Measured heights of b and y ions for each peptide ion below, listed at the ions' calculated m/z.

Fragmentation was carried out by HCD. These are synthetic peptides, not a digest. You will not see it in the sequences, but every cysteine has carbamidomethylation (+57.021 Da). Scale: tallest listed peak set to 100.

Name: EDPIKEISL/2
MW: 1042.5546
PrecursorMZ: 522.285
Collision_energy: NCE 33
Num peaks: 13
132.102 56 y(1)
219.134 68 y(2)
245.077 22 b(2)
342.130 4 b(3)
400.250 100 y(7)++
455.214 2 b(4)
583.309 4 b(5)
589.356 38 y(5)
702.440 18 y(6)
712.351 11 b(6)
799.492 35 y(7)
825.435 6 b(7)
912.467 4 b(8)

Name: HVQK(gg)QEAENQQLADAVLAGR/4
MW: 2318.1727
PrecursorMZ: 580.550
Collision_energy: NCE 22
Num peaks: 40
175.119 1 y(1)
208.634 11 y(4)++
232.140 18 y(2)
237.135 1 b(2)
258.169 8 y(5)++
293.687 4 y(6)++
303.178 47 y(3)
351.201 2 y(7)++
365.193 2 b(3)
368.198 3 b(5)++
386.719 3 y(8)++
416.262 100 y(4)
432.720 4 b(6)++
436.209 13 b(10)+++
443.261 2 y(9)++
468.238 3 b(7)++
478.896 34 b(11)+++
515.330 46 y(5)
516.590 39 b(12)+++
532.760 7 b(8)++
540.269 20 b(13)+++
578.612 24 b(14)+++
586.367 23 y(6)
589.781 7 b(9)++
602.291 23 b(15)+++
628.341 2 y(12)++
635.313 12 b(16)+++
653.810 18 b(10)++
673.008 3 b(17)+++
696.687 3 b(18)+++
701.394 60 y(7)
717.840 95 b(11)++
735.390 4 b(5)
772.431 46 y(8)
774.382 38 b(12)++
809.900 14 b(13)++
867.414 46 b(14)++
885.515 11 y(9)
902.932 64 b(15)++
952.466 31 b(16)++

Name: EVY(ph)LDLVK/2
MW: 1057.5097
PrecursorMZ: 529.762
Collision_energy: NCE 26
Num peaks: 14
147.113 52 y(1)
229.118 9 b(2)
246.181 48 y(2)
359.265 29 y(3)
415.707 3 y(6)++
465.241 14 y(7)++
472.148 11 b(3)
474.292 47 y(4)
585.232 4 b(4)
587.376 34 y(5)
700.259 4 b(5)
813.343 3 b(6)
830.406 100 y(6)
929.474 2 y(7)

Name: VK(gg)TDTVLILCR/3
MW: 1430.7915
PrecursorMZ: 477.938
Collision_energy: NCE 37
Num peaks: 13
175.119 31 y(1)
335.150 26 y(2)
342.214 12 b(2)
443.261 5 b(3)
448.234 97 y(3)
558.288 8 b(4)
561.318 100 y(4)
659.336 27 b(5)
674.402 84 y(5)
758.404 19 b(6)
773.470 4 y(6)
871.488 5 b(7)
874.518 3 y(7)

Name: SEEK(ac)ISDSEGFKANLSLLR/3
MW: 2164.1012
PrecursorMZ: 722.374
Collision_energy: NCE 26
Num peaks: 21
175.119 2 y(1)
217.082 18 b(2)
346.124 5 b(3)
457.793 2 y(8)++
488.319 3 y(4)
516.230 22 b(4)
559.838 5 y(10)++
601.403 1 y(5)
624.359 1 y(11)++
629.314 6 b(5)
667.875 13 y(12)++
715.446 5 y(6)
725.388 12 y(13)++
768.904 100 y(14)++
786.483 6 y(7)
825.446 76 y(15)++
910.499 28 y(16)++
914.578 3 y(8)
975.021 32 y(17)++
1118.668 2 y(10)
1334.743 1 y(12)

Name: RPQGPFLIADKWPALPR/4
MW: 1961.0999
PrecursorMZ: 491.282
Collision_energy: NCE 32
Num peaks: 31
175.119 4 y(1)
220.124 1 b(4)++
254.161 7 b(2)
268.651 8 b(5)++
272.172 16 y(2)
277.176 9 y(5)++
328.187 10 y(8)+++
342.185 6 b(6)++
370.216 3 y(6)++
382.220 3 b(3)
385.256 8 y(3)
389.561 2 y(10)+++
398.727 17 b(7)++
434.264 8 y(7)++
439.241 31 b(4)
455.269 3 b(8)++
456.293 11 y(4)
491.777 10 y(8)++
527.296 36 y(9)++
553.346 100 y(5)
583.838 33 y(10)++
640.380 10 y(11)++
683.362 45 b(6)
705.388 2 b(12)++
713.914 2 y(12)++
739.425 22 y(6)
796.446 30 b(7)
867.520 2 y(7)
909.531 1 b(8)
982.547 3 y(8)
1053.584 2 y(9)

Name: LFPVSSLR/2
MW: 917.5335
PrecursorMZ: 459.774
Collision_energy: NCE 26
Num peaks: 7
261.160 10 b(2)
329.698 100 y(6)++
375.235 1 y(3)
403.232 4 y(7)++
462.267 26 y(4)
561.336 10 y(5)
658.388 74 y(6)

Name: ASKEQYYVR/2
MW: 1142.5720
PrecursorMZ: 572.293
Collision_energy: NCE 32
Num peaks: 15
159.076 5 b(2)
175.119 18 y(1)
274.187 7 y(2)
287.171 4 b(3)
416.214 14 b(4)
437.251 16 y(3)
493.259 43 y(7)++
536.775 30 y(8)++
544.273 3 b(5)
600.314 34 y(4)
707.336 1 b(6)
728.373 62 y(5)
857.415 100 y(6)
985.510 14 y(7)
1072.542 3 y(8)

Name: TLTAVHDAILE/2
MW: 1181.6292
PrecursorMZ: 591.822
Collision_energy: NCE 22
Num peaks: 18
148.060 37 y(1)
215.139 21 b(2)
261.145 62 y(2)
316.187 3 b(3)
374.229 2 y(3)
405.211 4 b(8)++
461.753 11 b(9)++
484.756 3 y(9)++
518.295 12 b(10)++
623.351 2 b(6)
697.352 3 y(6)
738.378 1 b(7)
796.420 3 y(7)
809.415 17 b(8)
867.457 6 y(8)
922.499 100 b(9)
968.505 40 y(9)
1035.583 35 b(10)

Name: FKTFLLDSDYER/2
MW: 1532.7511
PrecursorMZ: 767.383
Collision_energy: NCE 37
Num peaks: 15
175.119 50 y(1)
276.171 58 b(2)
304.162 8 y(2)
377.218 23 b(3)
467.225 91 y(3)
524.287 4 b(4)
582.252 6 y(4)
637.371 3 b(5)
669.284 100 y(5)
693.849 2 y(11)++
784.311 46 y(6)
897.395 67 y(7)
1010.479 55 y(8)
1157.547 55 y(9)
1258.595 80 y(10)

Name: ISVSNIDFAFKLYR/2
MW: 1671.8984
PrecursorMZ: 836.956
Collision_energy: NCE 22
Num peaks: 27
175.119 26 y(1)
201.123 20 b(2)
300.192 4 b(3)
338.182 30 y(2)
387.224 16 b(4)
451.266 37 y(3)
501.267 19 b(5)
579.361 21 y(4)
614.351 25 b(6)
643.848 18 y(10)++
687.364 86 y(11)++
726.430 28 y(5)
729.378 37 b(7)
736.898 84 y(12)++
780.414 68 y(13)++
797.467 28 y(6)
876.446 3 b(8)
944.535 53 y(7)
947.483 7 b(9)
1059.562 100 y(8)
1172.646 26 y(9)
1222.647 4 b(11)
1286.689 24 y(10)
1335.731 9 b(12)
1373.721 29 y(11)
1472.790 4 y(12)
1498.794 8 b(13)

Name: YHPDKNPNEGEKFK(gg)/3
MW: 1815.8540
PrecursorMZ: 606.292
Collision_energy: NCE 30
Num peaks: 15
261.156 6 y(1)
301.130 63 b(2)
408.224 5 y(2)
531.764 5 y(8)++
536.319 3 y(3)
652.833 6 y(10)++
665.362 2 y(4)
710.347 4 y(11)++
722.383 10 y(5)
758.873 100 y(12)++
851.426 6 y(6)
852.400 2 b(7)
965.469 3 y(7)
1062.521 17 y(8)
1176.564 5 y(9)

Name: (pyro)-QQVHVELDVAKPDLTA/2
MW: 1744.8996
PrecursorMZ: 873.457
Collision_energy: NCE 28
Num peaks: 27
191.103 6 y(2)
240.098 4 b(2)
304.187 5 y(3)
339.166 2 b(3)
419.214 1 y(4)
476.225 84 b(4)
516.266 100 y(5)
575.294 57 b(5)
644.361 23 y(6)
664.354 6 b(12)++
704.336 52 b(6)
715.398 15 y(7)
721.867 22 b(13)++
753.912 3 y(14)++
778.409 11 b(14)++
814.467 13 y(8)
817.420 23 b(7)
828.933 10 b(15)++
929.494 11 y(9)
932.447 43 b(8)
1031.516 37 b(9)
1042.578 9 y(10)
1102.553 44 b(10)
1171.620 23 y(11)
1230.648 28 b(11)
1270.689 13 y(12)
1407.748 2 y(13)

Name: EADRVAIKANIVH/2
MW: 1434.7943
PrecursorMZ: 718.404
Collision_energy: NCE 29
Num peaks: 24
156.077 100 y(1)
255.145 32 y(2)
368.229 5 y(3)
472.215 4 b(4)
477.772 3 b(9)++
482.272 3 y(4)
534.793 8 b(10)++
553.309 7 y(5)
560.851 8 y(10)++
571.283 4 b(5)
591.336 9 b(11)++
618.365 9 y(11)++
640.870 20 b(12)++
642.321 8 b(6)
653.883 5 y(12)++
681.404 3 y(6)
755.405 29 b(7)
865.525 2 y(8)
883.500 12 b(8)
954.537 5 b(9)
964.594 1 y(9)
1068.580 8 b(10)
1181.664 21 b(11)
1280.732 53 b(12)